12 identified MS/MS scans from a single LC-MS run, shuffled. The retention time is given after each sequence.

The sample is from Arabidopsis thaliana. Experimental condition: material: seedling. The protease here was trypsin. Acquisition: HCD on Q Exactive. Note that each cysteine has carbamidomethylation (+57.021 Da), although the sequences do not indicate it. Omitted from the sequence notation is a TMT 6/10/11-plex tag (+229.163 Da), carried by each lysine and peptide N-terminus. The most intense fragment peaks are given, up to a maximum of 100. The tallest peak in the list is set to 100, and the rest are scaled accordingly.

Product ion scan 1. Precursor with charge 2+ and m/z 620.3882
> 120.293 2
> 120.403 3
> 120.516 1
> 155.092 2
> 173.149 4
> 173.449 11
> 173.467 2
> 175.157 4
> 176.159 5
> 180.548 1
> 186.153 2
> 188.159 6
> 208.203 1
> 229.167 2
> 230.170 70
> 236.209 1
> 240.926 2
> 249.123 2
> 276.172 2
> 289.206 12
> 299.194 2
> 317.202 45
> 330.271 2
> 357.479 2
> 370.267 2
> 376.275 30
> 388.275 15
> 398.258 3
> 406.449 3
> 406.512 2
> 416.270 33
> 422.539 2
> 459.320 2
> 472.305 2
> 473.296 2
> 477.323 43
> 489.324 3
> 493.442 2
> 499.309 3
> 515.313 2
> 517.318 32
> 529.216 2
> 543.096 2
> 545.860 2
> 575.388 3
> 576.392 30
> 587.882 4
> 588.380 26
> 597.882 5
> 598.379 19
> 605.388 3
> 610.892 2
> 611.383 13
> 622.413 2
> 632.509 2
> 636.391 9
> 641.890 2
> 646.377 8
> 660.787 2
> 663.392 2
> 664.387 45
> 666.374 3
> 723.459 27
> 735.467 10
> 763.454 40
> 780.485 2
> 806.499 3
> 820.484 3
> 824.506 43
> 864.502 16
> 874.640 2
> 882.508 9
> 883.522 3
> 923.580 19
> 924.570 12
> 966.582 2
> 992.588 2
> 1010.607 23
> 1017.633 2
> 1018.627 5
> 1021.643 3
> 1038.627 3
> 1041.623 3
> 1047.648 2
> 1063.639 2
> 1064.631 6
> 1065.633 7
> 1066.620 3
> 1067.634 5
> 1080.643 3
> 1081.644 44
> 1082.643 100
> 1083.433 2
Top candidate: SVTFVTK, probability 99%
Fragment matches: 230.170: whole tag; 317.202: b1+; 664.387: b4+; 824.506: y5+; 477.323: y2+; 763.454: b5+; 416.270: b2+; 517.318: b3+; 376.275: y1+; 576.392: y3+; 723.459: y4+; 923.580: y6+; 864.502: b6+; 388.275: a2+; 611.383: p-H2O++; 289.206: a1+; 636.391: a4+; 646.377: b4-H2O+; 489.324: a3+; 398.258: b2-H2O+; 806.499: y5-H2O+; 499.309: b3-H2O+; 249.123: int(TF)
RT (min): 22.6

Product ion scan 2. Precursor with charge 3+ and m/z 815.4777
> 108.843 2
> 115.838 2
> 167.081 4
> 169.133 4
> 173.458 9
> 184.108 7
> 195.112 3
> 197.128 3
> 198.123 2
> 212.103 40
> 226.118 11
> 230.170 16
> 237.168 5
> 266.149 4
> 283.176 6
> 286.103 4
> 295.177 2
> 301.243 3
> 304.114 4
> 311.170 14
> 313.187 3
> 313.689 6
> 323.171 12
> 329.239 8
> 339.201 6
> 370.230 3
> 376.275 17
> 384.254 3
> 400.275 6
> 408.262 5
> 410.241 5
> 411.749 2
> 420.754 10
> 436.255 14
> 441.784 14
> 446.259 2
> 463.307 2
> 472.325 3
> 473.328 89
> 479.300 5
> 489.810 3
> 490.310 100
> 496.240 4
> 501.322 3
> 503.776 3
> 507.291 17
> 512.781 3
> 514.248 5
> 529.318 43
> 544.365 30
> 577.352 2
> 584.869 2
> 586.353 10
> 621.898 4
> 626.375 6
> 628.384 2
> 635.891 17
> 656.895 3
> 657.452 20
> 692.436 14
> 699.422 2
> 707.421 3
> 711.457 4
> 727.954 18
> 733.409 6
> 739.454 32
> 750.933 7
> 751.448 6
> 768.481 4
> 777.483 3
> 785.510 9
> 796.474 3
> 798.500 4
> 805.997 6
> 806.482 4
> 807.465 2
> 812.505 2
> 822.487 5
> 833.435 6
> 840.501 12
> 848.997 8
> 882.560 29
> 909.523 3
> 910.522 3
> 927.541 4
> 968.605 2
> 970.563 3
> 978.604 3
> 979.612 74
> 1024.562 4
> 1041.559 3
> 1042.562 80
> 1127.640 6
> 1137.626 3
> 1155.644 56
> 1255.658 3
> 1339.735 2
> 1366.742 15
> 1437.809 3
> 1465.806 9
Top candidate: VAEPLTSDLPNVPPQLAPK, probability 99%
Fragment matches: 490.310: y7++; 473.328: y2+; 1042.562: b8+; 979.612: y7+; 1155.644: b9+; 529.318: b3+; 212.103: int(PN); 739.454: b5+; 544.365: y3+; 882.560: y6+; 657.452: y4+; 507.291: int(PPQLA); 376.275: y1+; 230.170: whole tag; 1366.742: b11+; 441.784: y6++; 436.255: int(PPQL); 311.170: int(PNV); 840.501: b6+; 323.171: int(PPQ); 226.118: int(PQ); 785.510: y5+; 1465.806: b12+; 329.239: b1+; 750.933: y12-NH3++; 184.108: int(PN-CO); 400.275: b2+; 626.375: b4+; 339.201: int(PQL); 822.487: b6-H2O+; 514.248: int(PLTSD); 410.241: int(PQLA); 237.168: y2++; 927.541: b7+; 304.114: int(TSD); 768.481: y5-NH3+; 711.457: a5+; 286.103: int(TSD-H2O); 169.133: int(VP-CO); 1137.626: b9-H2O+; 1437.809: a12+; 195.112: int(PP); 301.243: a1+; 313.187: int(QLA); 910.522: b7-H2O+ isotope; 501.322: a3+; 909.523: b7-H2O+; 197.128: int(VP); 198.123: int(PQ-CO); 812.505: a6+
RT (min): 30.6

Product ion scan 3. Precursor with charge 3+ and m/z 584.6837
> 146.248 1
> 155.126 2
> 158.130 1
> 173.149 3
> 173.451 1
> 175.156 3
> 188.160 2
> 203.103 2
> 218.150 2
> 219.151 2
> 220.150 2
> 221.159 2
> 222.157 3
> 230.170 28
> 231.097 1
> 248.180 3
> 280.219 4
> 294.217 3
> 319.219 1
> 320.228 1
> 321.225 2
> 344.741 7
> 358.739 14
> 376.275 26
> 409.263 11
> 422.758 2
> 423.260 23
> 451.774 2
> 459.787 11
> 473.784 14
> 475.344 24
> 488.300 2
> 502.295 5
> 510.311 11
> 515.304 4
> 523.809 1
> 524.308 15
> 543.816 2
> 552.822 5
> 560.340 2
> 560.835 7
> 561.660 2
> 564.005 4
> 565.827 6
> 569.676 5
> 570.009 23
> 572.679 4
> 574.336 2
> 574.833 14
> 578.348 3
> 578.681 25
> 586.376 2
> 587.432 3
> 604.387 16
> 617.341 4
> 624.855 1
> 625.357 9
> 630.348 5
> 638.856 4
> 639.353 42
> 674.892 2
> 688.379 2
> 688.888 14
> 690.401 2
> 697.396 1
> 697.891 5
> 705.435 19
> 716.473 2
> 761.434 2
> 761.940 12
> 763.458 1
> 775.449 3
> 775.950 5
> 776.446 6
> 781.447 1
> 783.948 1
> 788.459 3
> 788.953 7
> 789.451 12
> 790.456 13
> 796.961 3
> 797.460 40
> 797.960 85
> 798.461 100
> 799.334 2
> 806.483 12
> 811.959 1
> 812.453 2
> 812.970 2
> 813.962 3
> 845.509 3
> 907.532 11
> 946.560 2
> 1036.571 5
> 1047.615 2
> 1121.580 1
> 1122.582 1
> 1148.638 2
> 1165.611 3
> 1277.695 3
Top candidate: KEETTTEVK, probability 99%
Fragment matches: 639.353: b7++; 230.170: whole tag; 376.275: y1+; 578.681: p-H2O+++; 475.344: y2+; 423.260: b3++; 705.435: y4+; 604.387: y3+; 524.308: b5++; 688.888: b8++; 473.784: b4++; 358.739: b2++; 574.833: b6++; 806.483: y5+; 789.451: y5-NH3+; 907.532: y6+; 565.827: b6-H2O++; 630.348: b7-H2O++; 1036.571: y7+; 515.304: b5-H2O++; 294.217: b1++; 1165.611: y8+; 845.509: b3+; 587.432: b1+; 1277.695: b7+; 586.376: y3-H2O+; 946.560: b4+; 1047.615: b5+; 716.473: b2+
RT (min): 14.4

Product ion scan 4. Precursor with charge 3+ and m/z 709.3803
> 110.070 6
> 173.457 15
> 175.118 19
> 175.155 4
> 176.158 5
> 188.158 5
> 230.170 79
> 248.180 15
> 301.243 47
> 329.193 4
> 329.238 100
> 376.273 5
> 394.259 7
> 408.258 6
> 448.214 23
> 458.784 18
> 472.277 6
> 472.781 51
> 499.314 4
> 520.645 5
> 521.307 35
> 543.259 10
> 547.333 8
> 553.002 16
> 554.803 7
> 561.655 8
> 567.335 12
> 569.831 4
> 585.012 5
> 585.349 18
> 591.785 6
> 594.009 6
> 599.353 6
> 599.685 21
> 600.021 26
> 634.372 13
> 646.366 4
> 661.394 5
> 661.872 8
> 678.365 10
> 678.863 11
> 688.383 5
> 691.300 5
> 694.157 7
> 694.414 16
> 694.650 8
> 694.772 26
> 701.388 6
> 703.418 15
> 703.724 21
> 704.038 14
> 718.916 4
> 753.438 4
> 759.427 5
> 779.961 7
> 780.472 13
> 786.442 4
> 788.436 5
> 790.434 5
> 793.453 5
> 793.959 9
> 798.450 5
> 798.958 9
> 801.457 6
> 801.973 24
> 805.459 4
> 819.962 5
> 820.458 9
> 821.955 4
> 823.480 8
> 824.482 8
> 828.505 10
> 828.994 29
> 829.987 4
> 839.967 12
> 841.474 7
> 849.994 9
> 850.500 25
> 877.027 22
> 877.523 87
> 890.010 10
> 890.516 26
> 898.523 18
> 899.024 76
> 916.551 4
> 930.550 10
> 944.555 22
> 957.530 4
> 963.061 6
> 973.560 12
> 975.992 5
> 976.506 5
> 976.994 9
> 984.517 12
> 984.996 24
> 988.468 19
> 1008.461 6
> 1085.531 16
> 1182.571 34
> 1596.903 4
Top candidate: NNKEPPPSIQDASDR, probability 99%
Fragment matches: 230.170: whole tag; 472.781: b4++; 521.307: b5++; 1182.571: y11+; 448.214: y4+; 944.555: b4+; 175.118: y1+; 988.468: y9+; 1085.531: y10+; 839.967: b11++; 543.259: y10++; 661.872: b8++; 591.785: y11++; 408.258: b3++; 976.506: b14++; 691.300: y6+; 569.831: b6++
RT (min): 15.4

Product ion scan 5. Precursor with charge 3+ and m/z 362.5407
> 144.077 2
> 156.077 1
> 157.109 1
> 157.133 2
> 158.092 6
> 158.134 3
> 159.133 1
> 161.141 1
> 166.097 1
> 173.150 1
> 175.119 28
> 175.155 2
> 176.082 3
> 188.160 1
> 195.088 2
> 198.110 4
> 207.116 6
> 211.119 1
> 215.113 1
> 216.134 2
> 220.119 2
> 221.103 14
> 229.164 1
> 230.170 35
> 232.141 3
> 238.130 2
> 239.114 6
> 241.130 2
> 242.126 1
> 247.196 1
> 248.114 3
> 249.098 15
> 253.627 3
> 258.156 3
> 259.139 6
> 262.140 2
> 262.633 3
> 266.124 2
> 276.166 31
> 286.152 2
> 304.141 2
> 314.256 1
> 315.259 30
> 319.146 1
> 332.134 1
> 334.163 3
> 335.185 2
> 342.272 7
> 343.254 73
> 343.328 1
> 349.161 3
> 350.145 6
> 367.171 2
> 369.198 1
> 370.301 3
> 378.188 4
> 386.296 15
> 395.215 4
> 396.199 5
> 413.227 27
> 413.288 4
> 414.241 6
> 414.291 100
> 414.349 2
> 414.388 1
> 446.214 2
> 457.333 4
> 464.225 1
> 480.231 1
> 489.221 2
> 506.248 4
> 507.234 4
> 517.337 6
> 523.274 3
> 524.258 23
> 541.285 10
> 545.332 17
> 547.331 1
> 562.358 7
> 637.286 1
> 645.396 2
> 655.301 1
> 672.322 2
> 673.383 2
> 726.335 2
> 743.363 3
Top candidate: IAMQHTR, probability 99%
Fragment matches: 414.291: b2+; 343.254: b1+; 230.170: whole tag; 276.166: y2+; 315.259: a1+; 175.119: y1+; 413.227: y3+; 524.258: y4-NH3+; 545.332: b3+; 386.296: a2+; 221.103: int(HT-H2O); 541.285: y4+; 259.139: y2-NH3+; 207.116: y3++; 517.337: a3+; 158.092: y1-NH3+; 239.114: int(HT); 396.199: y3-NH3+; 198.110: y3-H2O++; 395.215: y3-H2O+; 349.161: int(QHT-H2O); 743.363: y6+; 258.156: y2-H2O+; 523.274: y4-H2O+; 262.633: y4-NH3++; 262.140: y4-H2O++; 672.322: y5+; 726.335: y6-NH3+; 266.124: int(QH); 238.130: int(QH-CO); 367.171: int(QHT); 655.301: y5-NH3+; 157.109: y1-H2O+; 211.119: int(HT-CO)
RT (min): 12.2

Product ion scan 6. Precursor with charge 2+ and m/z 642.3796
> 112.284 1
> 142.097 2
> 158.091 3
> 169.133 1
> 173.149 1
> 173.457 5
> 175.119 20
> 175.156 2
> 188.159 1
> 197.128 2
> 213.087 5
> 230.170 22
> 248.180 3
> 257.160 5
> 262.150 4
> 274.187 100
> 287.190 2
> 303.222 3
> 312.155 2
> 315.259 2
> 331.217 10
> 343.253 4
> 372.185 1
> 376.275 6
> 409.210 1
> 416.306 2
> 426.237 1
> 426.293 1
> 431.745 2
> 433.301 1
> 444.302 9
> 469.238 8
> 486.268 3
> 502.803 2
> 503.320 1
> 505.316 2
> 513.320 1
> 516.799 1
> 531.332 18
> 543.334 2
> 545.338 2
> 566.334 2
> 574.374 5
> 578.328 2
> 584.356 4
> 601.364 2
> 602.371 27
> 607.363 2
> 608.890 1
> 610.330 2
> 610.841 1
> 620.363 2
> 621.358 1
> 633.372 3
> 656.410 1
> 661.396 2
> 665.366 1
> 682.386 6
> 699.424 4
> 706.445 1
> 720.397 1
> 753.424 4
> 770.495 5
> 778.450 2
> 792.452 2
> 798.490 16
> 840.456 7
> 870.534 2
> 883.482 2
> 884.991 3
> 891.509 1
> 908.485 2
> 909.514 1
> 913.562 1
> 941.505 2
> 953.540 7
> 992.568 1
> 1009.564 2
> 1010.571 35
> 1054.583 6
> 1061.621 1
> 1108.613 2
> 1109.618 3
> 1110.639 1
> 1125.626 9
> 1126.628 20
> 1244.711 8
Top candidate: TLSAPVPDVR, probability 99%
Fragment matches: 274.187: y2+; 1010.571: b8+; 602.371: b4+; 230.170: whole tag; 175.119: y1+; 531.332: b3+; 798.490: b6+; 331.217: b1+; 444.302: b2+; 469.238: y4-NH3+; 840.456: y8+; 953.540: y9+; 682.386: y6+; 574.374: a4+; 770.495: a6+; 257.160: y2-NH3+; 213.087: int(PD); 699.424: b5+; 584.356: b4-H2O+; 753.424: y7+; 303.222: a1+; 486.268: y4+; 158.091: y1-NH3+; 633.372: p-H2O++; 312.155: int(VPD); 416.306: a2+; 197.128: int(PV); 409.210: int(PVPD); 992.568: b8-H2O+; 169.133: int(PV-CO); 665.366: y6-NH3+; 513.320: b3-H2O+; 426.293: b2-H2O+; 372.185: y3-NH3+
RT (min): 21.6

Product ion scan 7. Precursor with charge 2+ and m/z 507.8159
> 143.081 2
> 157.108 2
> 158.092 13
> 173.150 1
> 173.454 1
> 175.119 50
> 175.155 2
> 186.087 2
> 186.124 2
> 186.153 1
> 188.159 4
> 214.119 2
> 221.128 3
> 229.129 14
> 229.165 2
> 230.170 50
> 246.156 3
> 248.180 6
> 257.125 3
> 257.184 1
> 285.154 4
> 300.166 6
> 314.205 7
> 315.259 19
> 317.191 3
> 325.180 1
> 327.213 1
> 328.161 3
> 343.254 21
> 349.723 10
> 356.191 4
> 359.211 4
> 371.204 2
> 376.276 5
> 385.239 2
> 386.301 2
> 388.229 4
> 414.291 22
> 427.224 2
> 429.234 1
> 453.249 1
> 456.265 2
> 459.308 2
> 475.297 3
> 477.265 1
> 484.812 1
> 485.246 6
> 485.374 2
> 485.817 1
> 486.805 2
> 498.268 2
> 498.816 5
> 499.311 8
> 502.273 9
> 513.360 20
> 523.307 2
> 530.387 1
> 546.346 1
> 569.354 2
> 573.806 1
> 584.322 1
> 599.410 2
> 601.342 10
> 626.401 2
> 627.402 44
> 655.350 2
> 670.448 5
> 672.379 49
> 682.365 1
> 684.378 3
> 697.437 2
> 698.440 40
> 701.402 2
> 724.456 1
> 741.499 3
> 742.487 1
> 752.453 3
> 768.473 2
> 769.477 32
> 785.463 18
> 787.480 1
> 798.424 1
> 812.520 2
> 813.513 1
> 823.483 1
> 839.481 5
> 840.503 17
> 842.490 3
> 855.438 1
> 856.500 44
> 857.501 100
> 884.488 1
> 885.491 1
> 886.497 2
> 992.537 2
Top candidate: IAVNAAAR, probability 99%
Fragment matches: 175.119: y1+; 230.170: whole tag; 672.379: y7+; 627.402: b4+; 698.440: b5+; 769.477: b6+; 414.291: b2+; 343.254: b1+; 513.360: b3+; 315.259: a1+; 229.129: y2-NH3+; 158.092: y1-NH3+; 601.342: y6+; 502.273: y5+; 300.166: y3-NH3+; 485.246: y5-NH3+; 498.816: p-H2O++; 670.448: a5+; 388.229: y4+; 356.191: int(AVNA); 285.154: int(AVN); 246.156: y2+; 317.191: y3+; 752.453: b6-NH3+; 328.161: int(NAAA); 257.125: int(NAA); 371.204: y4-NH3+; 186.087: int(NA); 214.119: int(VN); 157.108: y1-H2O+; 143.081: int(AA); 599.410: a4+; 655.350: y7-NH3+; 386.301: a2+; 186.124: int(VN-CO); 823.483: b7-NH3+
RT (min): 16.3

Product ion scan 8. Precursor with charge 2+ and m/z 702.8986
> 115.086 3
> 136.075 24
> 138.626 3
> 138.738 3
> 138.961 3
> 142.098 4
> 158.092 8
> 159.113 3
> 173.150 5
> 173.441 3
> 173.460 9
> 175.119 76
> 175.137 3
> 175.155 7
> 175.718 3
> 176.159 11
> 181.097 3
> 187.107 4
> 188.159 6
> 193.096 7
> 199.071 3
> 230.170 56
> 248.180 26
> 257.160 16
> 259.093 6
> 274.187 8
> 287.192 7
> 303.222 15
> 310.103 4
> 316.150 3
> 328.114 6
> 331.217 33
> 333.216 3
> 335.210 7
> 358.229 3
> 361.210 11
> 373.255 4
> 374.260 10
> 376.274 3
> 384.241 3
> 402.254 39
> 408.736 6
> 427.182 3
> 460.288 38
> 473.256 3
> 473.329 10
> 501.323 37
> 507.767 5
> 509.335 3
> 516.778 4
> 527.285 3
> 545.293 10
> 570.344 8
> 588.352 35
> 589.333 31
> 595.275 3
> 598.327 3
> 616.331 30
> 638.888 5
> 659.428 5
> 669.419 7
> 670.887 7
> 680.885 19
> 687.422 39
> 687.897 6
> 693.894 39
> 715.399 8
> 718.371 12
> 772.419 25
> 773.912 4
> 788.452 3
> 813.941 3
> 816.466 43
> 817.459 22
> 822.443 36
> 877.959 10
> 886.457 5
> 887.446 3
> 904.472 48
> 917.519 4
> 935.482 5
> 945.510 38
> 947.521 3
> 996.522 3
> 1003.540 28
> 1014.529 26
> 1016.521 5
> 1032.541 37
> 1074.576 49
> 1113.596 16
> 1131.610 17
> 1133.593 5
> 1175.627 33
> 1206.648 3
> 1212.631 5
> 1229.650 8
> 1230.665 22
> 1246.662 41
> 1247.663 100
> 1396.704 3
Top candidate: TAVSVEESVVR, probability 99%
Fragment matches: 175.119: y1+; 230.170: whole tag; 1074.576: y10+; 904.472: y8+; 816.466: b6+; 693.894: p-H2O++; 402.254: b2+; 687.422: b5+; 460.288: y4+; 945.510: b7+; 1032.541: b8+; 501.323: b3+; 588.352: b4+; 331.217: b1+; 589.333: y5+; 1003.540: y9+; 1014.529: b8-H2O+; 1131.610: b9+; 257.160: y2-NH3+; 1113.596: b9-H2O+; 303.222: a1+; 718.371: y6+; 374.260: a2+; 473.329: a3+; 274.187: y2+; 158.092: y1-NH3+; 570.344: b4-H2O+; 259.093: int(EE); 886.457: y8-H2O+; 659.428: a5+; 373.255: y3+; 917.519: a7+; 187.107: int(VS); 887.446: y8-NH3+; 384.241: b2-H2O+; 316.150: int(SVE); 159.113: int(VS-CO)
RT (min): 20.9

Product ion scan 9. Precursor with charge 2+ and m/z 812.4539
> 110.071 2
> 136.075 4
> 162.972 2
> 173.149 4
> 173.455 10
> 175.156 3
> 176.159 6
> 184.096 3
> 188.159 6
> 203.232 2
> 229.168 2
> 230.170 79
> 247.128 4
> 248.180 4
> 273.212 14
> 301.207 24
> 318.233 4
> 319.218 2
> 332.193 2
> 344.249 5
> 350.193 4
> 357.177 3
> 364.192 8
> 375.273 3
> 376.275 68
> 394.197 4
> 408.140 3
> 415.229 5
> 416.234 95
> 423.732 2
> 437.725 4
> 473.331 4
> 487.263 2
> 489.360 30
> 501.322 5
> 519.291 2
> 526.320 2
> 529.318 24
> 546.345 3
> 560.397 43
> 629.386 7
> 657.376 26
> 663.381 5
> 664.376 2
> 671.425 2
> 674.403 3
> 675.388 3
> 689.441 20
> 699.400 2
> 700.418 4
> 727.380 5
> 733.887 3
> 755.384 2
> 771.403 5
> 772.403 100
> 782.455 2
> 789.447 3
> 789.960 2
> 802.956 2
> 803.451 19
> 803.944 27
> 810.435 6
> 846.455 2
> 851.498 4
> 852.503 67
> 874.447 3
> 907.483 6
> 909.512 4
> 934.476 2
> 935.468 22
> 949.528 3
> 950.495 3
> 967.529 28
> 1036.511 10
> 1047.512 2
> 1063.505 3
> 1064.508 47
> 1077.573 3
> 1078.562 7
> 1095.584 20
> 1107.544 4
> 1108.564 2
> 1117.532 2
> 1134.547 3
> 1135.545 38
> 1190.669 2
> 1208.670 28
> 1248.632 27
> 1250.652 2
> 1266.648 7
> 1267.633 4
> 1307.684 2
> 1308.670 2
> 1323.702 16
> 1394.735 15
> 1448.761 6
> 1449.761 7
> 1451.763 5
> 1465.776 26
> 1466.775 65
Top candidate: ADLQDYEALK, probability 99%
Fragment matches: 772.403: b5+; 416.234: b2+; 230.170: whole tag; 376.275: y1+; 852.503: y5+; 1064.508: b7+; 560.397: y3+; 1135.545: b8+; 489.360: y2+; 1208.670: y8+; 967.529: y6+; 803.944: p-NH3++; 1248.632: b9+; 657.376: b4+; 529.318: b3+; 301.207: b1+; 935.468: b6+; 689.441: y4+; 1095.584: y7+; 803.451: p-H2O++; 1323.702: y9+; 273.212: a1+; 1036.511: a7+; 1078.562: y7-NH3+; 501.322: a3+; 1107.544: a8+; 136.075: immonium Y; 1077.573: y7-H2O+; 950.495: y6-NH3+; 408.140: int(DYE); 357.177: int(DLQ); 671.425: y4-H2O+; 755.384: b5-NH3+; 1190.669: y8-H2O+; 1117.532: b8-H2O+
RT (min): 26.8

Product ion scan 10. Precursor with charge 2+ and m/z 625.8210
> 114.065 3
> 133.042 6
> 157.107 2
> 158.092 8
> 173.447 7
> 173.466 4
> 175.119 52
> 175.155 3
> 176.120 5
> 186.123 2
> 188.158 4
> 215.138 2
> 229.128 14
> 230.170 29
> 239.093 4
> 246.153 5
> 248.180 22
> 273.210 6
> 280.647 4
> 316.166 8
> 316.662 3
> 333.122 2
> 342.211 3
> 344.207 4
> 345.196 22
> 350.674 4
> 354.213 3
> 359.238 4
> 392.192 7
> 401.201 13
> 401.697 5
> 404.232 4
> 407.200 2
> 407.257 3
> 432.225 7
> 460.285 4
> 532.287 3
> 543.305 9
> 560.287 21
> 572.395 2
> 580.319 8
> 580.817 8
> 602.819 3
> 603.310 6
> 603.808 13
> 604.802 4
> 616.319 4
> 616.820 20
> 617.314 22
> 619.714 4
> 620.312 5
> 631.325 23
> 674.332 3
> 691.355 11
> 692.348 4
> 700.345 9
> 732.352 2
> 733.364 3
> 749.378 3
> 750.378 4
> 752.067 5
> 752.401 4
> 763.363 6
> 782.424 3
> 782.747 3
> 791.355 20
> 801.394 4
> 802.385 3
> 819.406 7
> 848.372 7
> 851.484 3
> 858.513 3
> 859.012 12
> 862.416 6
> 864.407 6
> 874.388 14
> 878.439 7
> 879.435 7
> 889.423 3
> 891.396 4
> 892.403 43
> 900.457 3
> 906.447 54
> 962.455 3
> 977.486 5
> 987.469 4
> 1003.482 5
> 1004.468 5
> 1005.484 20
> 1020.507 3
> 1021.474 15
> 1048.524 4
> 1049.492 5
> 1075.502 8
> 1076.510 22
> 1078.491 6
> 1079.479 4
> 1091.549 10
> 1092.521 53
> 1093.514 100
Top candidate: DSQACTIAR, probability 99%
Fragment matches: 906.447: y8+; 175.119: y1+; 892.403: b6+; 230.170: whole tag; 631.325: b4+; 345.196: b1+; 617.314: p-NH3++; 1076.510: b8+; 560.287: b3+; 1005.484: b7+; 616.820: p-H2O++; 791.355: b5+; 874.388: b6-H2O+; 229.128: y2-NH3+; 401.201: y7-H2O++; 691.355: y6+; 158.092: y1-NH3+; 819.406: y7+; 432.225: b2+; 763.363: a5+; 133.042: immonium C(cam); 864.407: a6+; 246.153: y2+; 620.312: y5+; 176.120: y1+ isotope; 401.697: y7-NH3++; 977.486: a7+; 1048.524: a8+; 404.232: a2+; 801.394: y7-H2O+; 359.238: y3+; 460.285: y4+; 987.469: b7-H2O+; 532.287: a3+; 342.211: y3-NH3+; 674.332: y6-NH3+; 802.385: y7-NH3+; 889.423: y8-NH3+; 157.107: y1-H2O+; 215.138: int(TI); 333.122: int(ACT)
RT (min): 12.8

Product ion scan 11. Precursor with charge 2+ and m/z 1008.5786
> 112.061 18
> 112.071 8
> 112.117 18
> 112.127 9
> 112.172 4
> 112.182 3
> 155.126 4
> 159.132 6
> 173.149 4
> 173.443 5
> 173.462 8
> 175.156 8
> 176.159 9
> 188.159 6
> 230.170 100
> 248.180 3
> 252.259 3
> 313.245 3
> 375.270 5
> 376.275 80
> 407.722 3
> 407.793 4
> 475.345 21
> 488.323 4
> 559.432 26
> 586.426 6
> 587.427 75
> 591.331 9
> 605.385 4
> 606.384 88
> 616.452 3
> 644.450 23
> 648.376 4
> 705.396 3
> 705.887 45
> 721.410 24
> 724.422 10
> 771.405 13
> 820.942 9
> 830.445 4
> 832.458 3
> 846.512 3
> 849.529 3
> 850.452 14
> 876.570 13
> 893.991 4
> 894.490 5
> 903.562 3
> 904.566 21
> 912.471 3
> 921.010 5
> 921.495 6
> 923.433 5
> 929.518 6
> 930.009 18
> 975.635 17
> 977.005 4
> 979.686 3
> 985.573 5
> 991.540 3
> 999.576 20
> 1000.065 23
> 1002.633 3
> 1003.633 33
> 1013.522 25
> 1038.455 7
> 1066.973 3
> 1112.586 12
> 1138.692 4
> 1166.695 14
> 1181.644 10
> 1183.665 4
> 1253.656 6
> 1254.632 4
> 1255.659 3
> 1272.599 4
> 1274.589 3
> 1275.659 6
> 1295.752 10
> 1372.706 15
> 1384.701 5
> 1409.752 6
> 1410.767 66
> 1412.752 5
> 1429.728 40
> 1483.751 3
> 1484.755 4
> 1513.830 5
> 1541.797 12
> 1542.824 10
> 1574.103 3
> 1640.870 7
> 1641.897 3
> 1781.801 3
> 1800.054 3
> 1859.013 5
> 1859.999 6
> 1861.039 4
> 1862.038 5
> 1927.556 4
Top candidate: KGPYVYEDMVK, probability 99%
Fragment matches: 230.170: whole tag; 606.384: y3+; 376.275: y1+; 587.427: b1+; 1410.767: b8+; 705.887: b8++; 1429.728: y10+; 1003.633: b5+; 559.432: a1+; 1013.522: y6+; 721.410: y4+; 1000.065: p-NH3++; 644.450: b2+; 475.345: y2+; 904.566: b4+; 999.576: p-H2O++; 975.635: a5+; 1372.706: y9+; 1166.695: b6+; 850.452: y5+; 876.570: a4+; 771.405: b9++; 1541.797: b9+; 1112.586: y7+; 1295.752: b7+; 820.942: b10++; 1640.870: b10+; 1275.659: y8+; 648.376: b7++; 616.452: a2+
RT (min): 24.2

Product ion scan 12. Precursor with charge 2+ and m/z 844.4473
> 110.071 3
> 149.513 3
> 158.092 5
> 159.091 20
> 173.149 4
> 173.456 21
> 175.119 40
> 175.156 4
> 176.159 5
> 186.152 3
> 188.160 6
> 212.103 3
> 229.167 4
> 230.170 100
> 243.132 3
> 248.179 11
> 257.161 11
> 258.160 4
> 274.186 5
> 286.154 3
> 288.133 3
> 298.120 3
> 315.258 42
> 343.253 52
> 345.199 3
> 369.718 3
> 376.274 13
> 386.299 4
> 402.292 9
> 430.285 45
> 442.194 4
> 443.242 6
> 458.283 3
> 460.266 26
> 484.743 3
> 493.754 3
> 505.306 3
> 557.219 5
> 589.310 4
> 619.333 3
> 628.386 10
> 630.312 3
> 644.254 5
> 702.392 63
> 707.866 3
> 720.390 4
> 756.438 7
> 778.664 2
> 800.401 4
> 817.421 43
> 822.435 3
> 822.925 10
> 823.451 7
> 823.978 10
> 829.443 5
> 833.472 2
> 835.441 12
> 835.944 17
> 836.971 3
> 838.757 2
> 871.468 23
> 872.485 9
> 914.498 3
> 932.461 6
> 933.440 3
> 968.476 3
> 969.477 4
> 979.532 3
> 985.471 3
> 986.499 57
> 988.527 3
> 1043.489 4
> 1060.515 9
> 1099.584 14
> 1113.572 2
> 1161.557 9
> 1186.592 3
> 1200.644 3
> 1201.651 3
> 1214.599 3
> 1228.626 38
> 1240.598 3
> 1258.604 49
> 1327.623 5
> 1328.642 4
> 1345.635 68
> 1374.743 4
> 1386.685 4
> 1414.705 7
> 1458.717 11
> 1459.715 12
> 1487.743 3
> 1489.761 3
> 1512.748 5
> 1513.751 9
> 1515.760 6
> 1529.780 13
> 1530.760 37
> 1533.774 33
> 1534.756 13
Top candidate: ISPTQDDIEWVR, probability 99%
Fragment matches: 230.170: whole tag; 1345.635: y11+; 702.392: y5+; 986.499: b7+; 343.253: b1+; 1258.604: y10+; 430.285: b2+; 817.421: y6+; 315.258: a1+; 175.119: y1+; 1228.626: b9+; 460.266: y3+; 871.468: b6+; 159.091: immonium W; 835.944: p-H2O++ isotope; 1099.584: b8+; 835.441: p-H2O++; 257.161: y2-NH3+; 628.386: b4+; 1161.557: y9+; 1060.515: y8+; 402.292: a2+; 756.438: b5+; 1414.705: b10+; 443.242: y3-NH3+; 274.186: y2+; 1327.623: y11-H2O+; 557.219: int(PTQDD); 158.092: y1-NH3+; 258.160: int(WV-CO); 800.401: y6-NH3+; 589.310: y4+; 969.477: b7-NH3+; 1043.489: y8-NH3+; 442.194: int(PTQD); 968.476: b7-H2O+; 1240.598: y10-H2O+; 243.132: int(IE); 286.154: int(WV)
RT (min): 27.6